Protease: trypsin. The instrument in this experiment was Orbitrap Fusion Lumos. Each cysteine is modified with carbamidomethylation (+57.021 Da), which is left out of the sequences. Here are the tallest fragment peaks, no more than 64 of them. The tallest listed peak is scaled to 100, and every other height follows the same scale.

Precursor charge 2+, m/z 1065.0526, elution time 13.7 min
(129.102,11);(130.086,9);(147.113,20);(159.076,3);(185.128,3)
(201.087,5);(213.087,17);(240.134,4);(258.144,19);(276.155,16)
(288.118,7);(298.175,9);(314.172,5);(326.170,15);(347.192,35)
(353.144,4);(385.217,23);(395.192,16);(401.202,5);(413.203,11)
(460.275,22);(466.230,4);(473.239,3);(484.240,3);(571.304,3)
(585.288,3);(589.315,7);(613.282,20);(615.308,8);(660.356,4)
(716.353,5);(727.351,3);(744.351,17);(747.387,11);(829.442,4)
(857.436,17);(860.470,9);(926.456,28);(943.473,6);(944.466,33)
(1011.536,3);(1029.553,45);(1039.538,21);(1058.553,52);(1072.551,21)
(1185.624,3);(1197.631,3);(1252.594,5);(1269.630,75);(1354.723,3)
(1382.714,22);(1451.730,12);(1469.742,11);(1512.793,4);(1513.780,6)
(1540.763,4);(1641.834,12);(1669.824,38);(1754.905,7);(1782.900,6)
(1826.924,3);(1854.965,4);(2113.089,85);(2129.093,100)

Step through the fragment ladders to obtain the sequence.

In neutral form, the 2+ precursor at m/z 1065.0526 has a mass of 2128.091 Da.

y ladder from the C-terminus, baseline water + proton = 19.018:
y1 147.113: +128.095 = K
y2 276.155: +129.042 = E
y3 347.192: +71.037 = A
y4 460.275: +113.083 = L/I
y5 589.315: +129.040 = E
y6 660.356: +71.041 = A
y7 747.387: +87.031 = S
y8 860.470: +113.083 = L/I
y10 1072.551: +212.081 = a gap that fits D + P (order open)
y11 1185.624: +113.073 = L/I
From the last y ion to the whole peptide (MH+): 943.47 = a stretch that the mass alone does not identify

b-ion series, N-terminus onward, starting at 1.007 (a proton):
b? 385.217: +384.210 = a stretch that the mass alone does not identify
b? 615.308: +230.091 = a gap that fits E + T, or M + V (order open)
b? 744.351: +129.043 = E
b? 857.436: +113.085 = L/I
b? 944.466: +87.030 = S
b? 1269.630: +325.164 = a stretch that the mass alone does not identify
b? 1382.714: +113.084 = L/I
b? 1469.742: +87.028 = S
b? 1669.824: +200.082 = a gap that fits A + E (order open)
b? 1782.900: +113.076 = L/I
From the last b ion up to MH+ less water: 328.19 = a stretch that the mass alone does not identify

The steps fix [384.210][230.091]ELSL[212.081]LSAELAEK, where a mass stands for residues that they leave open. Any L could be I.

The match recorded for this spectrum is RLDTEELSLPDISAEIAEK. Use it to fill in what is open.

384.210 Da is RLD, whose residues add up to 384.212.
230.091 Da is TE, whose residues add up to 230.090.
212.081 Da is PD, whose residues add up to 212.080.
Whole peptide: calculated 2128.090 Da, measured 2128.091.

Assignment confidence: 99%
Interpreted peaks: 2129.093 [prec]; 1269.630 [b11]; 1669.824 [b15]; 347.192 [y3]; 944.466 [b8]; 926.456 [b8-H2O]; 385.217 [b3]; 460.275 [y4]; 1382.714 [b12]; 1039.538 [b9-H2O]; 1072.551 [y10]; 147.113 [y1]; 613.282 [PDISAE internal]; 258.144 [y2-H2O]; 213.087 [PD internal]; 744.351 [b6]; 857.436 [b7]; 276.155 [y2]; 326.170 [LPD internal]; 1641.834 [a15]; 1451.730 [b13-H2O]; 747.387 [y7]; 1469.742 [b13]; 413.203 [SLPD internal]; 129.102 [y1-H2O]; 298.175 [SLP internal]; 860.470 [y8]; 130.086 [y1-NH3]; 615.308 [b5]; 589.315 [y5]; 1754.905 [a16]; 288.118 [SAE internal]; 1782.900 [b16]; 401.202 [ISAE internal]; 1252.594 [b11-NH3]; 716.353 [a6]; 201.087 [AE internal]; 314.172 [AEI internal]; 660.356 [y6]; 829.442 [a7]; 185.128 [IA internal]; 159.076 [SA internal]; 484.240 [PDISA internal]; 1185.624 [y11]; 571.304 [y5-H2O]; 1354.723 [a12]